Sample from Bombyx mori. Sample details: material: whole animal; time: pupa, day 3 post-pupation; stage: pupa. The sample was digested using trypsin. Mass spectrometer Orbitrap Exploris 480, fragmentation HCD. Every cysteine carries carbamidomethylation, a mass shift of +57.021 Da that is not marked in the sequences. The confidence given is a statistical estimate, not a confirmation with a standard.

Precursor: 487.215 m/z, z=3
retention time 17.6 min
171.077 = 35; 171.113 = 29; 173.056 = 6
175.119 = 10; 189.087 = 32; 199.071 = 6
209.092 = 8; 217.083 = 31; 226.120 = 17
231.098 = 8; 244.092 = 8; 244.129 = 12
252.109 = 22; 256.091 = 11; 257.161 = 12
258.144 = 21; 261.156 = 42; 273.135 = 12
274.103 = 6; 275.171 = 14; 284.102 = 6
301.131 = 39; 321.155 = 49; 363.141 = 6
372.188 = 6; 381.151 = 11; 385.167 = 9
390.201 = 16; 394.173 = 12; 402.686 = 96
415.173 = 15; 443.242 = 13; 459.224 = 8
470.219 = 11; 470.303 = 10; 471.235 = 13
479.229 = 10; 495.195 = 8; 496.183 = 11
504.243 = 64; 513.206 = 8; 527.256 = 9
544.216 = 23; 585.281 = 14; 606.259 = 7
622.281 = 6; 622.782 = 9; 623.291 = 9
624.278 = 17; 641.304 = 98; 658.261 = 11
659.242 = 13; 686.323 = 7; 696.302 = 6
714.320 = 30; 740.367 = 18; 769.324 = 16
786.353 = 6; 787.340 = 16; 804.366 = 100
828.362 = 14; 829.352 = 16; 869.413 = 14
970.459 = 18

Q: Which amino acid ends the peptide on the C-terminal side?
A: Lysine [K].

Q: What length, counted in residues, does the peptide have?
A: It has 13 residues.

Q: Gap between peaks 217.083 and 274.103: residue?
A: It works out to 57.020, which fits glycine (G) (residue mass 57.021).

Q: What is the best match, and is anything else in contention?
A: TDGSETEVNHDQK (0.99)

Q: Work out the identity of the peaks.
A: y5 at 641.304, y5(2+) at 321.155, a2 at 189.087, b2 at 217.083, y2-17 at 258.144, y6 at 740.367, y8 at 970.459, y5-17 at 624.278, y3 at 390.201, y2 at 275.171, y7 at 869.413, y2-18 at 257.161, internal HDQ at 381.151, b3-18 at 256.091, y5-18 at 623.291, y11(2+) M+1 at 622.782, y4 at 527.256, internal NHDQ at 495.195, b2-18 at 199.071, y3-18 at 372.188, y11(2+) at 622.281, b3 at 274.103
Probable co-eluting peptide: GIYHNENK, 2+, precursor 487.74. Ions: b2 at 171.113, y2 at 261.156, b4 at 471.235, y4 at 504.243, b5 at 585.281, b6 at 714.320, y6 at 804.366, b7 at 828.362